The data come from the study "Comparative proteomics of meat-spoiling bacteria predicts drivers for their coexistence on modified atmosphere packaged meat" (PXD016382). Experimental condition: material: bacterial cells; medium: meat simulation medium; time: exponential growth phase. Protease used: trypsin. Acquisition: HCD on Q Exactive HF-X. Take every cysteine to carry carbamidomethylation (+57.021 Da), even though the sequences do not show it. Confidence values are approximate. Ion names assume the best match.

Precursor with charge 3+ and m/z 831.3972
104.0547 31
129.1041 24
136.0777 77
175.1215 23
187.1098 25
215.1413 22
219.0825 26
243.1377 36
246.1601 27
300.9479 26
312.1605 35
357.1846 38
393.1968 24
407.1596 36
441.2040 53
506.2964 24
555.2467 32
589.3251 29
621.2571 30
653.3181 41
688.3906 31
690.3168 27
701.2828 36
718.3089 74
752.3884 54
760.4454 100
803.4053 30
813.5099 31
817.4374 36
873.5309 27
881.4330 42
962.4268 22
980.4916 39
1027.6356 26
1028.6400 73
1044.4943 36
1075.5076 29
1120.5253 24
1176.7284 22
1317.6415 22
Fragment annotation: 175.1215 y1; 246.1601 y2; 393.1968 y3; 653.3181 y5; 752.3884 y6; 881.4330 y7; 1044.4943 y8; 962.4268 b8; 1075.5076 b9; 1317.6415 b11; 688.3906 y6-CH4SO; 817.4374 y7-CH4SO; 219.0825 a2; 104.0547 imm. M; 136.0777 imm. Y
Proposed sequence: DMELDKETLLEMYEVM[Oxidation]LM[Oxidation]AR, probability 0.99
Modifications: oxidation on M16 and oxidation on M18
Calculated mass: 2491.1355 Da
Error: +13.8 ppm
Backbone bonds with an ion: 10 of 19
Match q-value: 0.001
Order taken from the database: D1-T8, L10-E11, M16-L17